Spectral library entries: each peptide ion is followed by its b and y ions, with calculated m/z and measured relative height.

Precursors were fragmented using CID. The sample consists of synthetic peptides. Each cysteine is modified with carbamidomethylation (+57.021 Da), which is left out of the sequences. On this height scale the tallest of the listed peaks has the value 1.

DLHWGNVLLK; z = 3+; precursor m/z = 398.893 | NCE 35
373.281(1.000)(y3) 483.780(0.517)(y8^2) 260.197(0.339)(y2) 411.698(0.207)(b7^2) 472.349(0.194)(y4)
723.321(0.191)(b6) 362.164(0.164)(b6^2) 236.678(0.093)(y4^2) 822.389(0.072)(b7) 468.240(0.069)(b8^2)
187.144(0.068)(y3^2) 229.118(0.065)(b2) 524.782(0.063)(b9^2) 147.113(0.055)(y1) 366.177(0.050)(b3)
586.392(0.049)(y5) 540.322(0.048)(y9^2) 276.632(0.046)(b4^2) 305.143(0.045)(b5^2) 552.257(0.041)(b4)
293.700(0.035)(y5^2) 643.414(0.035)(y6) 609.278(0.034)(b5) 322.211(0.023)(y6^2) 415.250(0.021)(y7^2)
935.473(0.011)(b8) 829.493(0.002)(y7)

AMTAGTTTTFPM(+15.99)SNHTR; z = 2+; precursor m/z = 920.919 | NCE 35
858.389(1.000)(y7) 1005.457(0.376)(y8) 735.334(0.353)(b8) 1207.552(0.248)(y10) 1106.505(0.246)(y9)
819.881(0.175)(y15^2) 1308.600(0.170)(y11) 733.838(0.096)(y13^2) 614.300(0.093)(y5) 1466.669(0.089)(y13)
769.357(0.088)(y14^2) 885.401(0.076)(y16^2) 1409.648(0.051)(y12) 413.226(0.046)(y3) 983.450(0.044)(b10)
705.328(0.044)(y12^2) 836.382(0.039)(b9) 761.336(0.036)(y6) 634.286(0.036)(b7) 527.268(0.034)(y4)
1565.672(0.034)(b15) 533.239(0.033)(b6) 783.340(0.031)(b15^2) 1666.720(0.025)(b16) 1227.538(0.022)(b12)
604.280(0.022)(y10^2) 503.232(0.018)(y8^2) 1428.613(0.015)(b14) 1080.503(0.013)(b11) 276.167(0.012)(y2)
375.170(0.012)(b4) 432.191(0.011)(b5) 1537.706(0.011)(y14) 304.133(0.006)(b3) 1638.754(0.005)(y15)
1314.570(0.005)(b13)

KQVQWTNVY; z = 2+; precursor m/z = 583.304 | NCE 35
492.767(1.000)(b8^2) 484.288(0.438)(b4) 984.526(0.370)(b8) 670.367(0.137)(b5) 885.458(0.131)(b7)
356.229(0.109)(b3) 682.320(0.092)(y5) 182.081(0.082)(y1) 496.240(0.078)(y4) 771.415(0.077)(b6)
443.233(0.069)(b7^2) 810.378(0.057)(y6) 281.150(0.049)(y2) 395.193(0.021)(y3) 909.446(0.016)(y7)
257.161(0.007)(b2) 386.211(0.003)(b6^2) 242.648(0.001)(b4^2) 1037.505(0.001)(y8) 335.687(0.001)(b5^2)

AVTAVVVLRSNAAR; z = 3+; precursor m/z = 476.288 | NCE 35
628.875(1.000)(y12^2) 493.299(0.420)(y9^2) 542.833(0.239)(y10^2) 578.352(0.211)(y11^2) 443.764(0.117)(y8^2)
442.266(0.100)(b5) 337.688(0.088)(y6^2) 455.298(0.084)(b9^2) 171.113(0.082)(b2) 518.268(0.070)(y5)
394.230(0.042)(y7^2) 272.160(0.029)(b3) 541.334(0.027)(b6) 753.487(0.026)(b8) 343.198(0.025)(b4)
640.403(0.019)(b7) 431.236(0.017)(y4) 555.835(0.016)(b11^2) 591.354(0.015)(b12^2) 175.119(0.013)(y1)
674.369(0.010)(y6) 317.193(0.009)(y3) 678.410(0.008)(y13^2) 498.814(0.008)(b10^2) 246.156(0.005)(y2)
259.638(0.002)(y5^2) 216.122(0.002)(y4^2) 159.100(0.001)(y3^2) 909.588(0.001)(b9) 996.620(0.001)(b10)

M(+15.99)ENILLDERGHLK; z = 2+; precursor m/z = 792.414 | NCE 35
739.421(1.000)(y6) 719.361(0.984)(b12^2) 1080.616(0.505)(y9) 662.819(0.498)(b11^2) 967.532(0.458)(y8)
654.375(0.389)(y11^2) 730.380(0.373)(b6) 610.378(0.357)(y5) 504.212(0.338)(b4) 617.296(0.319)(b5)
854.448(0.285)(y7) 845.407(0.252)(b7) 391.128(0.192)(b3) 718.896(0.178)(y12^2) 1324.631(0.127)(b11)
454.277(0.092)(y4) 277.085(0.090)(b2) 540.812(0.083)(y9^2) 1130.551(0.082)(b9) 1307.743(0.078)(y11)
1187.573(0.072)(b10) 974.450(0.071)(b8) 1193.700(0.064)(y10) 594.290(0.058)(b10^2) 1437.715(0.058)(b12)
484.270(0.056)(y8^2) 597.354(0.052)(y10^2) 260.197(0.037)(y2) 370.214(0.037)(y6^2) 397.256(0.030)(y3)
565.779(0.029)(b9^2) 1436.786(0.018)(y12)

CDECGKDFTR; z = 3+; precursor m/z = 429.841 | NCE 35
506.679(1.000)(b8^2) 506.729(1.000)(y8^2) 564.243(0.830)(y9^2) 538.262(0.451)(y4) 362.193(0.435)(y6^2)
442.208(0.401)(y7^2) 276.065(0.373)(b2) 276.167(0.373)(y2) 405.107(0.155)(b3) 565.138(0.073)(b4)
375.631(0.067)(b6^2) 557.202(0.062)(b9^2) 622.160(0.053)(b5) 175.119(0.050)(y1) 269.635(0.036)(y4^2)
333.682(0.035)(y5^2) 212.121(0.034)(y3^2) 723.378(0.028)(y6) 750.255(0.020)(b6) 666.357(0.015)(y5)
1012.350(0.002)(b8) 1012.452(0.002)(y8) 883.409(0.001)(y7)